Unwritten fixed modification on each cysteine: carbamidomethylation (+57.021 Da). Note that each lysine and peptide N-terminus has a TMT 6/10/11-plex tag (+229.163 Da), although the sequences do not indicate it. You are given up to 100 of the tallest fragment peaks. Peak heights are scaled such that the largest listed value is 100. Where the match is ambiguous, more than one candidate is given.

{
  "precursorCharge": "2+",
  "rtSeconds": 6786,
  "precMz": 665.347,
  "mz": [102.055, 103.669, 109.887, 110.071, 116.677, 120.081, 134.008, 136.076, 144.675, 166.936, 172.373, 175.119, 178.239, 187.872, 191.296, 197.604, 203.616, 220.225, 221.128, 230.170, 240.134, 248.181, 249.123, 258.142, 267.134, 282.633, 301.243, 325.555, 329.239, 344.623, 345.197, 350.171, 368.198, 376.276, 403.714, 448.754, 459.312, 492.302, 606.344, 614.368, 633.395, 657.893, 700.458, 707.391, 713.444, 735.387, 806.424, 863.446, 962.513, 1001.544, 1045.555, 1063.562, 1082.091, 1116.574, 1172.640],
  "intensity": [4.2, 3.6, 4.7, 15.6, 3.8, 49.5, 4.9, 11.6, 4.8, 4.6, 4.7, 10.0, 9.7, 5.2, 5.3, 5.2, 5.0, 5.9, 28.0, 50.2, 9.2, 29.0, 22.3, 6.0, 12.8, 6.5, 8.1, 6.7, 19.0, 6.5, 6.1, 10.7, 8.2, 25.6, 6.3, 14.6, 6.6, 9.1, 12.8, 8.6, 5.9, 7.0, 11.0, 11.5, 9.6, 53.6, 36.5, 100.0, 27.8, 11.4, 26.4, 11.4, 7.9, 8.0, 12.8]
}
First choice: VYNEAGVTFT
How sure: 99%
Close rivals: nothing close
Modifications: only the fixed ones; Calculated monoisotopic mass: 1328.6815 Da; Share of listed intensity explained: 61%; Backbone bonds with an ion: 8 of 9; From protein: Glutamate dehydrogenase 1, mitochondrial (GLUD1, A0ABI7WMV6); Location: 556-565; Organism: Felis catus; Observed mass: 1328.679 Da; Stretches of unproven order: F9-T10
Peak labels: 267.13 (y2), 329.24 (b1), 492.30 (b2), 606.34 (b3), 735.39 (b4), 806.42 (b5), 863.45 (b6), 962.51 (b7), 1063.56 (b8), 102.06 (y1-H2O), 249.12 (y2-H2O), 350.17 (y3-H2O), 1045.56 (b8-H2O), 301.24 (a1), 707.39 (a4), 240.13 (internal GVT-H2O), 258.14 (internal GVT), 120.08 (imm(F)), 136.08 (imm(Y)), 230.17 (cleaved tag)

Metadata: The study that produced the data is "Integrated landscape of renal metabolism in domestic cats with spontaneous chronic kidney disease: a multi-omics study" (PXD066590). The biological material was derived from Felis catus. Sample details: material: kidney medulla. Protease for the digest: trypsin. Instrument of acquisition: Orbitrap Fusion Lumos.